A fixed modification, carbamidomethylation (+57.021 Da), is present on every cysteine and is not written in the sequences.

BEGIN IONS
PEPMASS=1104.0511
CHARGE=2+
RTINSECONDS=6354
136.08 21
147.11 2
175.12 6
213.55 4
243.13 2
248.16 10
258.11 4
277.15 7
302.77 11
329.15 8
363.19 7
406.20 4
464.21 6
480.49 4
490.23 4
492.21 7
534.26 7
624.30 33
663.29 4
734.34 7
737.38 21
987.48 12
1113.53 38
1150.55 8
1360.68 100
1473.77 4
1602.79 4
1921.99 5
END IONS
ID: AAADYLEIPLYSYLGGFN(deam)TK
Est. probability: 98%
Alternative assignments: none
Error: +1.9 ppm
Share of listed intensity explained: 76%
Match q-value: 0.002
Residues whose order the peaks leave open: A1-D4, P9-L10, S12-Y13, G15-F17
Explained peaks: imm(Y) 136.08; y1 147.11; internal-LE 243.13; y2 248.16; internal-AAD 258.11; internal-YL 277.15; b4 329.15; y3 363.19; internal-YLE 406.20; a5 464.21; b5 492.21; y6 624.30; b7 734.34; y7 737.38; y9 987.48; y10 1150.55; y12 1360.68; y13 1473.77; y14 1602.79

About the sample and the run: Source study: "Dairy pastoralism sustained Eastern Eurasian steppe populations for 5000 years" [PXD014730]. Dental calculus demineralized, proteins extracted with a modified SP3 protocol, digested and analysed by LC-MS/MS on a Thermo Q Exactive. Sample details: organism: Homo sapiens (ancient); material: dental calculus; extract: demineralized, SP3 protein extraction. enzyme=trypsin. Note that the instrument was Q Exactive.